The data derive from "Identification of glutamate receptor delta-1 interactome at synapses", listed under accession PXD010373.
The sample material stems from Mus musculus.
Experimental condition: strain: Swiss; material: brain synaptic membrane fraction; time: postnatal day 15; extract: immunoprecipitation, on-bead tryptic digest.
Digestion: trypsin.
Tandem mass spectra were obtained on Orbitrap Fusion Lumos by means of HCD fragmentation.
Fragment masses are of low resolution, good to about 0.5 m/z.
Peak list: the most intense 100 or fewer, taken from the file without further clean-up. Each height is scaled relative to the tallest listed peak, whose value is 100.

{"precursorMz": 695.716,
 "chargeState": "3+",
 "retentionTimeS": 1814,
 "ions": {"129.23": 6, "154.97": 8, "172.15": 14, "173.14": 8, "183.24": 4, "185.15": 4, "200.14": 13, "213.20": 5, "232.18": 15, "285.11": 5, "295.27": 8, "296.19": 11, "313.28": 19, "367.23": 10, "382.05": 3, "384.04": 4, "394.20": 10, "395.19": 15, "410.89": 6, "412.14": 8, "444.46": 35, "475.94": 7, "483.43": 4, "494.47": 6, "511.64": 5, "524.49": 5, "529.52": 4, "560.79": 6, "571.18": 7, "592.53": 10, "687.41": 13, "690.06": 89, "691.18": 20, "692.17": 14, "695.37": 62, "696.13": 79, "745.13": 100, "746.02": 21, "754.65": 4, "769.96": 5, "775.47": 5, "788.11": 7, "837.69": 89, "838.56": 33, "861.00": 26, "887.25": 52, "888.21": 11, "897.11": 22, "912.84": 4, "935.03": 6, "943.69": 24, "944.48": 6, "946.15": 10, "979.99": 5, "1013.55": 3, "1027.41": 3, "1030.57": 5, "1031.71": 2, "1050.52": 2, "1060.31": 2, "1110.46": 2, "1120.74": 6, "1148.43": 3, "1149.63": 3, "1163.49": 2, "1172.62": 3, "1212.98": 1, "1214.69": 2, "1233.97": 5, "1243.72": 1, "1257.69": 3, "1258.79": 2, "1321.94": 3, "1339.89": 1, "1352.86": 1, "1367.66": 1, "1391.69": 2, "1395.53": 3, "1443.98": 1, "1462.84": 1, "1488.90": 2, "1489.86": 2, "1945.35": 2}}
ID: QALVGQPASLTVTTKDKDGR (highly likely)
Mods: none
Backbone bonds with an ion: 8 of 19
Protein: Tripartite motif-containing protein 3 (Trim3, Q9R1R2)
Measured neutral mass: 2084.126 Da
Residues the ladder does not order: Q1-A2, G5-Q6, A8-L10, T11-T14, K15-D18, G19-R20
Fragment assignments:
| m/z | ion |
|---|---|
| 172.15 | a2 |
| 183.24 | b2-NH3 |
| 200.14 | b2 |
| 232.18 | y2 |
| 285.11 | a3 |
| 295.27 | b3-H2O |
| 313.28 | b3 |
| 394.20 | b4-H2O |
| 395.19 | b4-NH3 |
| 483.43 | b10^2+ |
| 560.79 | y10^2+ |
| 687.41 | y13-H2O^2+ |
| 690.06 | prec-H2O^3+ |
| 745.13 | y14^2+ |
| 837.69 | y16^2+ |
| 861.00 | b17-H2O^2+ |
| 887.25 | y17^2+ |
| 943.69 | y18^2+ |
| 1120.74 | y10 |
| 1367.66 | b14 |
| 1391.69 | y13 |
| 1488.90 | y14 |
| 1489.86 | y14 isotope |